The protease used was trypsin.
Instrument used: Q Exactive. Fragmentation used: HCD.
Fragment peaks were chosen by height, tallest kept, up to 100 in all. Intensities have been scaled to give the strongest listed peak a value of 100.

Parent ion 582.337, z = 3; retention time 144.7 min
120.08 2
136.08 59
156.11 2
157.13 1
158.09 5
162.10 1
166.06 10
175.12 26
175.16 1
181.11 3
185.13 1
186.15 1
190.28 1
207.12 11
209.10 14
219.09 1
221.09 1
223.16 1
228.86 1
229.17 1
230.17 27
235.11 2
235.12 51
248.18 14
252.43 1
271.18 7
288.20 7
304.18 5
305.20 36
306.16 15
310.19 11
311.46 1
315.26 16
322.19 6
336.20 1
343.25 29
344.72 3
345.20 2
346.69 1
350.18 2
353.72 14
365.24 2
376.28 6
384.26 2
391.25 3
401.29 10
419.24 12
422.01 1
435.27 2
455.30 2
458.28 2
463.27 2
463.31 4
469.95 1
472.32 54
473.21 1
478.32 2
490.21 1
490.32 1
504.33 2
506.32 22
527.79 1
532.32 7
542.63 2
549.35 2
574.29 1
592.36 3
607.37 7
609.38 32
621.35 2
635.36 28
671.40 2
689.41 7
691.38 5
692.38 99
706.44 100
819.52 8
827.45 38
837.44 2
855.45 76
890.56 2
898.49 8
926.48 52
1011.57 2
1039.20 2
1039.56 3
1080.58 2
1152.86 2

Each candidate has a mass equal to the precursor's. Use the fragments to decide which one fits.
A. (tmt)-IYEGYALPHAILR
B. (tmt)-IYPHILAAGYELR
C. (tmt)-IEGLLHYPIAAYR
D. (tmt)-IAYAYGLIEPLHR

The answer is A. For the b and y ions, the match counts are 17 for A, 4 for B, 2 for C and 2 for D.

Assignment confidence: 0.99
Fragment matches:
mz,ion
175.12,y1
288.20,y2
401.29,y3
472.32,y4
609.38,y5
305.20,y5^2+
706.44,y6
353.72,y6^2+
819.52,y7
890.56,y8
343.25,b1
506.32,b2
635.36,b3
692.38,b4
855.45,b5
926.48,b6
1039.56,b7
158.09,y1-17
271.18,y2-17
384.26,y3-17
455.30,y4-17
592.36,y5-17
689.41,y6-17
837.44,b5-18
315.26,a1
478.32,a2
607.37,a3
827.45,a5
898.49,a6
1011.57,a7
157.13,AL-28 internal
181.11,HA-28 internal
185.13,AL internal
207.12,PH-28 internal
209.10,HA internal
221.09,GY internal
235.11,YA internal
235.12,PH internal
306.16,PHA internal
322.19,HAI internal
419.24,ALPH internal
435.27,HAIL internal
532.32,PHAIL internal
136.08,immonium Y
230.17,whole tag